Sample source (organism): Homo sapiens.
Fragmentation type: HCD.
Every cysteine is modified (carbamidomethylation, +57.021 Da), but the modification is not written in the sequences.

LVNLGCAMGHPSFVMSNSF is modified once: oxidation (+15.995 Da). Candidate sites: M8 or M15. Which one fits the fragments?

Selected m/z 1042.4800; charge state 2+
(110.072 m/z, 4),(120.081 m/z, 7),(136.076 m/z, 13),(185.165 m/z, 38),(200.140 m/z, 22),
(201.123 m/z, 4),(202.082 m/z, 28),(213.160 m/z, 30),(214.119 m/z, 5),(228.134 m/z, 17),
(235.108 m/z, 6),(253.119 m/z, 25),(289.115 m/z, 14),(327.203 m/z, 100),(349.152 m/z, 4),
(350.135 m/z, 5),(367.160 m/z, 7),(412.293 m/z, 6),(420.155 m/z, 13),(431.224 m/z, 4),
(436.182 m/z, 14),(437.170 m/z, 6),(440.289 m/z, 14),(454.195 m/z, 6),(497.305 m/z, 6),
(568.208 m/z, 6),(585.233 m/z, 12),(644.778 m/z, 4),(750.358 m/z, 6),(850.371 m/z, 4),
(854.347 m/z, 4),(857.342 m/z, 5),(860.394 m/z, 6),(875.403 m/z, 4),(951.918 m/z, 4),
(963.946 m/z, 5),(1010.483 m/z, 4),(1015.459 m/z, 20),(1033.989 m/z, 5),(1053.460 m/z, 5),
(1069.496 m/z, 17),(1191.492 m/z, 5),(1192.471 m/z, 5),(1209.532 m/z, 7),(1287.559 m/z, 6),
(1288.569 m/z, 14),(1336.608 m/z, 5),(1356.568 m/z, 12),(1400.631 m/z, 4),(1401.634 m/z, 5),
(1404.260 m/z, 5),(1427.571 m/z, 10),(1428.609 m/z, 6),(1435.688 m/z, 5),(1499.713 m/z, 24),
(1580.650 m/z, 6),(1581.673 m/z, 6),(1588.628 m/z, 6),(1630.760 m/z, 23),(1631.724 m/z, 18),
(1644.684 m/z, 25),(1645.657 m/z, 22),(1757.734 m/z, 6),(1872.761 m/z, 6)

It is on M8, making the peptide LVNLGCAM[Oxidation]GHPSFVMSNSF. Looking at y9 at 1015.459, b10 at 1069.496 and b14 at 1499.713, the match is with M8, not with M15.

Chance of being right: 0.90
Assignments: {"110.072": "imm(H)", "120.081": "imm(F)", "185.165": "a2", "200.140": "internal NL-CO", "202.082": "internal SN", "213.160": "b2", "214.119": "internal VN", "228.134": "internal NL", "235.108": "y2-H2O", "253.119": "y2", "289.115": "internal SNS", "327.203": "b3", "349.152": "y3-H2O", "350.135": "y3-NH3", "367.160": "y3", "412.293": "a4", "420.155": "internal MSNS", "436.182": "y4-H2O", "437.170": "y4-NH3", "440.289": "b4", "454.195": "y4", "497.305": "b5", "568.208": "y5-NH3", "585.233": "y5", "750.358": "b14 2+", "875.403": "b8", "1015.459": "y9", "1069.496": "b10", "1209.532": "y11", "1356.568": "y12", "1400.631": "b13", "1401.634": "b13 isotope", "1499.713": "b14", "1630.760": "b15", "1644.684": "y15", "1757.734": "y16"}